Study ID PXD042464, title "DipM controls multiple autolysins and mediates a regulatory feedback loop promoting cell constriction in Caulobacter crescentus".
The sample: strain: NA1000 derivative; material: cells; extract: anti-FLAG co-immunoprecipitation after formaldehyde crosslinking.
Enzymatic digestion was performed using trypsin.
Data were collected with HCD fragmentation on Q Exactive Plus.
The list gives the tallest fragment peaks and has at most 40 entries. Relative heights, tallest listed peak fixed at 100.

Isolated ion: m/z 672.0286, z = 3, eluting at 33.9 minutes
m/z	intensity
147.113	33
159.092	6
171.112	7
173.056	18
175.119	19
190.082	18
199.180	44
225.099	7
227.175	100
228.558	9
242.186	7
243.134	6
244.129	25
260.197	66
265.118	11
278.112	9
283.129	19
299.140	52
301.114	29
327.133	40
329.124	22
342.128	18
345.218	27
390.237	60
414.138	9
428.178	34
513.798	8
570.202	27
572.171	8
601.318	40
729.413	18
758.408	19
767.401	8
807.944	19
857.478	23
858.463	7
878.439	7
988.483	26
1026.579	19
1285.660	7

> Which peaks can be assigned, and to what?
y1 = 147.113; y2 = 260.197; y5 = 601.318; y6 = 729.413; y9 = 1026.579; y9(2+) = 513.798; y13(2+) = 758.408; y14(2+) = 807.944; y15(2+) = 857.478; b2 = 173.056; b3 = 301.114; b9 = 988.483; b12 = 1285.660; y2-H2O = 242.186; int(PED) = 342.128

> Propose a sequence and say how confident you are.
DGQVVDRFAPTVKPEDLK (confidence 0.99)

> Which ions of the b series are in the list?
b2, b3, b9 and b12.

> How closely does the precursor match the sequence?
Computed m/z 672.0250, giving +5.4 ppm error.

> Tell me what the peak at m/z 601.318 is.
You are looking at y5 at m/z 601.318, which corresponds to the last 5 residues (PEDLK), charge 1+.

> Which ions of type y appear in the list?
y1, y2, y5, y6, y9, y13, y14 and y15.